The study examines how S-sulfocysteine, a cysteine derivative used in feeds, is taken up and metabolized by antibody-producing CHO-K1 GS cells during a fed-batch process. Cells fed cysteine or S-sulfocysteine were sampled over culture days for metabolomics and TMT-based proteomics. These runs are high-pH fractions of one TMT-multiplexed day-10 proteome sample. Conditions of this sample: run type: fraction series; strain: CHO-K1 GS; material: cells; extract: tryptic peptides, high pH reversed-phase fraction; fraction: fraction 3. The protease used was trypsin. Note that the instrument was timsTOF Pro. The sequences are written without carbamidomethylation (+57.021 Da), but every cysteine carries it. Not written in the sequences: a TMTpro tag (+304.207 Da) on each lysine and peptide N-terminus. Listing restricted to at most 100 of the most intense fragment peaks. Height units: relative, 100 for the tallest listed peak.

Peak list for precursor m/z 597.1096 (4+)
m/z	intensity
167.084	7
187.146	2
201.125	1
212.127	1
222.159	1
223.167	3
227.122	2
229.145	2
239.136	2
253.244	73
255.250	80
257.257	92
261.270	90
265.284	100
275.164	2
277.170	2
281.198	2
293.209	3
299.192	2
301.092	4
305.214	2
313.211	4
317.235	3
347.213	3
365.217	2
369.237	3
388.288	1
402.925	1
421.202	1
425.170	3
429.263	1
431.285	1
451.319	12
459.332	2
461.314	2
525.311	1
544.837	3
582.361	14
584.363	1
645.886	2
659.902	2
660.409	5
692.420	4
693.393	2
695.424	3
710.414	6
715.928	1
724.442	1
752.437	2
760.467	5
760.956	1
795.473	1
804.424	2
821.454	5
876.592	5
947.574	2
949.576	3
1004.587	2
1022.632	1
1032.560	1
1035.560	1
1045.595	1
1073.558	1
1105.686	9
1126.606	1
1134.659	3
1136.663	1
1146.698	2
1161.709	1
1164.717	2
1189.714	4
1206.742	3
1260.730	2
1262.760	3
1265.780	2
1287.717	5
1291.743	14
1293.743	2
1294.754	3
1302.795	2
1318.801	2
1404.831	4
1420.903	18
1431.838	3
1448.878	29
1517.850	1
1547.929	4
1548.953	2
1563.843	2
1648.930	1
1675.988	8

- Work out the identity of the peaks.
  451.319 [y1 +K], 582.361 [y2 +M], 710.414 [y3 +Q], 461.314 [b1 +R], 1105.686 [b4 +KPD], 369.237 [b4³⁺], 1206.742 [b5 +T], 402.925 [b5³⁺], 660.409 [b6²⁺ +I], 1448.878 [b7 +E], 1547.929 [b8 +V], 1675.988 [b9 +Q], 693.393 [y3-NH3], 821.454 [y4-NH3], 876.592 [b2-NH3], 544.837 [b4-NH3²⁺], 1189.714 [b5-NH3], 1302.795 [b6-NH3], 1431.838 [b7-NH3], 715.928 [b7-H2O²⁺], 305.214 [cleaved tag]

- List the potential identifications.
  RKPDTIEVQQMK 0.99

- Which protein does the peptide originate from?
  Radixin (H671_4g11399, A0A061I5M2), residues 354 to 365 (other genes whose proteins hold it: 7).

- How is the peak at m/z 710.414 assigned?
  The signal at m/z 710.414 is annotated y3: the last 3 residues (QMK), charge 1+.

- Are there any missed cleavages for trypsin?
  1; cleavage was missed after R1.